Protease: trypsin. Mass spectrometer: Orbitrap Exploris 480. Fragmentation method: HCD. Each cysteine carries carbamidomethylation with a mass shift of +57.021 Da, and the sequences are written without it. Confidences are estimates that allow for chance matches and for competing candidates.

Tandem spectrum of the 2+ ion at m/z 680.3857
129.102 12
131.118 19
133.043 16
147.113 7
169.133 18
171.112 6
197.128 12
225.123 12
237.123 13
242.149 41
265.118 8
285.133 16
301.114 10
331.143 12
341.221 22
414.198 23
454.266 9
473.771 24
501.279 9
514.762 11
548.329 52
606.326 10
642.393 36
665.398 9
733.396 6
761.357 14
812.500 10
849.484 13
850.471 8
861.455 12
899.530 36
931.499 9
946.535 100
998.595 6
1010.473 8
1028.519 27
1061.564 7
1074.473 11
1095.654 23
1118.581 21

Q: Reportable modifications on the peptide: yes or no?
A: No modification to report.

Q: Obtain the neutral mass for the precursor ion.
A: In daltons, 1358.757, from (m/z − 1.00728) × 2.

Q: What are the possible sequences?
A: YTPVSGIPELRK
Reliability: almost certain, 99%

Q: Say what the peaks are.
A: {"147.113": "y1+", "642.393": "y5+", "812.500": "y7+", "899.530": "y8+", "998.595": "y9+", "1095.654": "y10+", "548.329": "y10++", "265.118": "b2+", "129.102": "y1-H2O+", "237.123": "a2+", "454.266": "PVSGI internal"}
Probable second peptide in the scan: IGCPGIMEPASAR/2 at m/z 679.83, with b2+ 171.112, b3+ 331.143, y5+ 501.279, y7+ 761.357, y10+ 1028.519